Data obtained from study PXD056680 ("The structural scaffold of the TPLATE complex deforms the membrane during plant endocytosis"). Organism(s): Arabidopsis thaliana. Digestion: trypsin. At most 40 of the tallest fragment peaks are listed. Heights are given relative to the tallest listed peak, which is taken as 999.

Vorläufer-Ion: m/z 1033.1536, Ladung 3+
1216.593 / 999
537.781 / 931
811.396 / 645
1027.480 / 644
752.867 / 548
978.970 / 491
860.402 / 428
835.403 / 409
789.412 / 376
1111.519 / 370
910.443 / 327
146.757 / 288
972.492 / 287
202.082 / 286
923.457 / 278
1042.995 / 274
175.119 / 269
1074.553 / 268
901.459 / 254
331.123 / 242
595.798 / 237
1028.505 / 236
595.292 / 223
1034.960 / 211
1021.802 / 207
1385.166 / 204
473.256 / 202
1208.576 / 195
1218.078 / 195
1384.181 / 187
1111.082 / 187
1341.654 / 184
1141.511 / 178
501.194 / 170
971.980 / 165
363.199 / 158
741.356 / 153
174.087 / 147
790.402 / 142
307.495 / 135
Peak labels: y1 +R = 175.119, y3 +TS = 363.199, y7 = 789.412, y8++ +R = 473.256, y9 +E = 1074.553, y9++ = 537.781, y10++ +D = 595.292, y13++ +SLD = 752.867, y16++ +TVD = 910.443, y17++ +H = 978.970, y18++ +Q = 1042.995, y19++ +H = 1111.519, y21++ +PL = 1216.593, y24++ +STF = 1384.181, b2 +NS = 202.082, b3 +E = 331.123, b10 = 1141.511, b5-H2O = 501.194, a2 = 174.087, p-NH3+++ = 1027.480, y10++ iso1 = 595.798
Rank 1: NSESTFPLHQHTVDSLDDERPSIETSR
Conf.: 99%
Mods: none
Elemental formula: C129H201N39O50
Mass error: +0.2 ppm
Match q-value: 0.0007
Neutral mass: 3096.439 Da
Order not fixed by the main ion series: N1-S2, S4-F6, P7-L8, T12-D14, S15-D17, P21-E24, T25-S26